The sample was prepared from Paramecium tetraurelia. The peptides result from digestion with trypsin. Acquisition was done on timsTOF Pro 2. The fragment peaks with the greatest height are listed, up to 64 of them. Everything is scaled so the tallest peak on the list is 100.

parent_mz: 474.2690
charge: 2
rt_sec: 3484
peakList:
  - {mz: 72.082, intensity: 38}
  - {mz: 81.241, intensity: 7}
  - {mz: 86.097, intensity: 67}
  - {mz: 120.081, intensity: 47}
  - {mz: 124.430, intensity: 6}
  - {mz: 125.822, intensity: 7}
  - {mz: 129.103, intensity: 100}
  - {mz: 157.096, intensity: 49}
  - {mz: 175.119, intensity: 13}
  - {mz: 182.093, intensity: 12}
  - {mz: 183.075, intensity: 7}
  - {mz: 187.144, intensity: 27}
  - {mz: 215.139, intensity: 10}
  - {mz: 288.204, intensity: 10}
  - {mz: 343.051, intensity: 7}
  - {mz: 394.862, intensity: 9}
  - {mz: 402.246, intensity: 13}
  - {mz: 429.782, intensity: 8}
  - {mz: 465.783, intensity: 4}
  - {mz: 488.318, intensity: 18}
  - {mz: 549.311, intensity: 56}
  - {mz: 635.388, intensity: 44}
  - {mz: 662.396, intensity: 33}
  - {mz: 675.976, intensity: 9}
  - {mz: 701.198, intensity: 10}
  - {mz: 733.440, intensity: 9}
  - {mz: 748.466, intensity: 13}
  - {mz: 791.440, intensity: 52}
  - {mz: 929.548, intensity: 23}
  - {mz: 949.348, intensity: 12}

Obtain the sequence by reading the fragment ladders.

For the precursor at m/z 474.2690 in charge state 2+, the neutral mass is 946.523 Da.

y ladder as read from the C-terminus, with water plus a proton (19.018) as the base:
y1 175.119: +156.101 = R
y2 288.204: +113.085 = L/I
y3 402.246: +114.042 = N
y4 549.311: +147.065 = F
y5 662.396: +113.085 = L/I
y6 791.440: +129.044 = E
The last y ion falls 156.09 short of MH+, which corresponds to a gap that fits R, or G + V (order open)

Together the steps give <gap 156.09>ELFNLR, with each open stretch written as its mass. Leu and Ile weigh the same, so both are written L.

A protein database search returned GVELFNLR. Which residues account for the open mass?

GV accounts for the 156.09 gap (calc. 156.090).
Peptide mass: 946.524 Da (calculated).

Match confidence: secure, 99%
Fragment matches: y1 175.12 | y2 288.20 | y3 402.25 | y4 549.31 | y5 662.40 | y6 791.44 | b2 157.10 | a2 129.10 | imm. V 72.08 | imm. L/I 86.10 | imm. F 120.08